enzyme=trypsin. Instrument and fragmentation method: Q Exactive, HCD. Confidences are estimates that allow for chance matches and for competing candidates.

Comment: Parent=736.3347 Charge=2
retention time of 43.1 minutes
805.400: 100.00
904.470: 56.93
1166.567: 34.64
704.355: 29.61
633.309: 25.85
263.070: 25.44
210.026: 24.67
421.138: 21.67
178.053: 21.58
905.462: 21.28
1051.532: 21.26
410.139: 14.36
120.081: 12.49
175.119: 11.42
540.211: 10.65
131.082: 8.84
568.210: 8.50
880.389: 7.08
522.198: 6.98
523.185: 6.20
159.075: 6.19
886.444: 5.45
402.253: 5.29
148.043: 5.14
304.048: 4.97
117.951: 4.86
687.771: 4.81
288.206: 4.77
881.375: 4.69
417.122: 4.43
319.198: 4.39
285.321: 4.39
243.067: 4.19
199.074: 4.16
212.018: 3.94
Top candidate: SAM(ox)DFVTAC(cam)ANIR, almost certain
Modifications: oxidation on M3 and carbamidomethylation on C9 | Share of listed intensity explained: 75% | Bonds covered: 10 of 12 | Measured neutral mass: 1470.655 Da | Residues whose order the peaks leave open: S1-A2, C9-A10
Peak assignments:
175.119  y1
288.206  y2
402.253  y3
633.309  y5
704.355  y6
805.400  y7
904.470  y8
1051.532  y9
1166.567  y10
159.075  b2
421.138  b4
568.210  b5
886.444  y8-H2O
131.082  a2
540.211  a5
263.070  internal M(ox)D
410.139  internal M(ox)DF
120.081  imm. F